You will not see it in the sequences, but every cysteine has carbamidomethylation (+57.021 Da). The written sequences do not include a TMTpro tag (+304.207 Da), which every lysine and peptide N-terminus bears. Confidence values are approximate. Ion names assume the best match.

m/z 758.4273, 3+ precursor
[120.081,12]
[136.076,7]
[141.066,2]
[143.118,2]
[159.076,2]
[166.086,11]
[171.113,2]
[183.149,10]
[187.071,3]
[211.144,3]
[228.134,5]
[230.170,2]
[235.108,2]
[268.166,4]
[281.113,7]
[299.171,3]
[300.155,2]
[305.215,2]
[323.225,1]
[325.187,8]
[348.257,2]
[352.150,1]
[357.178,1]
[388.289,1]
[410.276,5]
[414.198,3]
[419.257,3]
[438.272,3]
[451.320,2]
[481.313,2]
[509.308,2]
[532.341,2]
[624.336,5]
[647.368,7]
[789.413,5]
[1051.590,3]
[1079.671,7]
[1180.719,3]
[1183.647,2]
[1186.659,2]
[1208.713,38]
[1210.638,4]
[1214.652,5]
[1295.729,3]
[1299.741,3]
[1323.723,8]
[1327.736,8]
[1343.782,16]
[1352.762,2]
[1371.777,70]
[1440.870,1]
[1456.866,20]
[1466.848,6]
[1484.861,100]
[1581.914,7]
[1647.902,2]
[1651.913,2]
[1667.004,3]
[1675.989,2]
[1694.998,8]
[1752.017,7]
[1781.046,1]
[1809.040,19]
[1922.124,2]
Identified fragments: 166.086 [y1 +F]; 281.113 [y2 +D]; 352.150 [y3 +A]; 789.413 [y8]; 419.257 [b1 +N]; 532.341 [b2 +L]; 647.368 [b3 +D]; 1079.671 [b4 +K]; 1208.713 [b5 +E]; 1371.777 [b6 +Y]; 1484.861 [b7 +L]; 1581.914 [b8 +P]; 1694.998 [b9 +I]; 1752.017 [b10 +G]; 1809.040 [b11 +G]; 1922.124 [b12 +L]; 1466.848 [b7-H2O]; 1180.719 [a5]; 1343.782 [a6]; 1456.866 [a7]; 1667.004 [a9]; 1781.046 [a11]; 143.118 [int IG-CO]; 159.076 [int AD-CO]; 171.113 [int IG]; 183.149 [int LP-CO]; 187.071 [int AD]; 211.144 [int LP]; 228.134 [int IGG]; 268.166 [int PIG]; 299.171 [int GGLA]; 300.155 [int LAD]; 325.187 [int PIGG]; 357.178 [int GLAD]; 438.272 [int PIGGL]; 509.308 [int PIGGLA]; 120.081 [F immonium]; 136.076 [Y immonium]; 305.215 [intact tag]
Peptide call: NLDKEYLPIGGLADF
Certainty: 0.99
Calculated monoisotopic mass: 2272.2600 Da | Precursor error: +0.0 ppm | Intensity explained: 85% | Backbone bonds with an ion: 14 of 14 | Order taken from the database: none

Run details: The sample was sourced from Rattus norvegicus. Experimental condition: material: hippocampus; time: aged (70 weeks old at start); tmt mix: ethanol gavage and water gavage rats; fraction: 4. Proteolytic enzyme: trypsin. Instrument = Q Exactive HF.